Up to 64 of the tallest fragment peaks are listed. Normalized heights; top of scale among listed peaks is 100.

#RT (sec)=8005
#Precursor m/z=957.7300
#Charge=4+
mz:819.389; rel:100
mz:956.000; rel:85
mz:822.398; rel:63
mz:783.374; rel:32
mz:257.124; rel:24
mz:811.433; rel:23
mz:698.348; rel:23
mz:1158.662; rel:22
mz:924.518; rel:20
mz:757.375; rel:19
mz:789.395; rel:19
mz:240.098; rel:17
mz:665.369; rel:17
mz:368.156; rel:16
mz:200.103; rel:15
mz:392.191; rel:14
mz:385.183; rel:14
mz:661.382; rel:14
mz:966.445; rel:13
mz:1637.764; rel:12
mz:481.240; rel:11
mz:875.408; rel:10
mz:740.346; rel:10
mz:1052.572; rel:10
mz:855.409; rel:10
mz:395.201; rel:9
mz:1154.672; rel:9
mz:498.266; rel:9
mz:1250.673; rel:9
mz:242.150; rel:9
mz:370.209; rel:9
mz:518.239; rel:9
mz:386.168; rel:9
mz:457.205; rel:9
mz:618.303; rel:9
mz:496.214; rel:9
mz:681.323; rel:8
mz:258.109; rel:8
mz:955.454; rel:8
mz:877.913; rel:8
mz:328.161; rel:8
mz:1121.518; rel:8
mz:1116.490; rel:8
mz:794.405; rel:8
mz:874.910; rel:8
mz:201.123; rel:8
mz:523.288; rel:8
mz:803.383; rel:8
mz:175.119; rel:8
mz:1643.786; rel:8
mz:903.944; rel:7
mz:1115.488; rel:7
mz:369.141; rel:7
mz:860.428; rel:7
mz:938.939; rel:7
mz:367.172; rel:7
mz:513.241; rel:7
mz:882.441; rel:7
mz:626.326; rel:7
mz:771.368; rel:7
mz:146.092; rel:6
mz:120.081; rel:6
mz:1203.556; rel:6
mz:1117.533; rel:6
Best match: AQQEQLLLQKQ[Deamidated]LQQQQQQPPSQLC[Carbamidomethyl]TAPASSHER (less likely); else AQQEQLLLQKQLQQQQQQPPSQLC[Carbamidomethyl]TAPASSHER as its M+1 isotope (less likely); else AQQEQLLLQKQLQ[Deamidated]QQQQQPPSQLC[Carbamidomethyl]TAPASSHER (less likely); else AQQEQLLLQKQLQQ[Deamidated]QQQQPPSQLC[Carbamidomethyl]TAPASSHER (less likely)
Precursor neutral mass: 3826.891 Da
Identified fragments under the best match: 175.119 (y1+); 200.103 (b2+); 328.161 (b3+); 368.156 (int(QQE-H2O)); 370.209 (int(LQQ)); 385.183 (int(QQQ)); 386.168 (int(QQE)); 392.191 (y7++); 457.205 (b4+); 498.266 (int(LQQQ)); 513.241 (int(QQQQ)); 523.288 (int(PPSQL)); 681.323 (b6-NH3+); 698.348 (b6+); 783.374 (y7+); 794.405 (b7-NH3+); 811.433 (b7+); 819.389 (y15++); 874.910 (y16-NH3++); 875.408 (y16-NH3++ isotope); 924.518 (b8+); 938.939 (y17-NH3++); 955.454 (y9+); 1052.572 (b9+); 1115.488 (y10+); 1116.490 (y10+ isotope); 1203.556 (y21++); 1637.764 (y15+)

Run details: The biological material was derived from Homo sapiens. Recorded for this sample: strain: RPE-1; material: cells; time: 8 h chase. The sample was digested using trypsin. For these spectra the fragmentation method was HCD.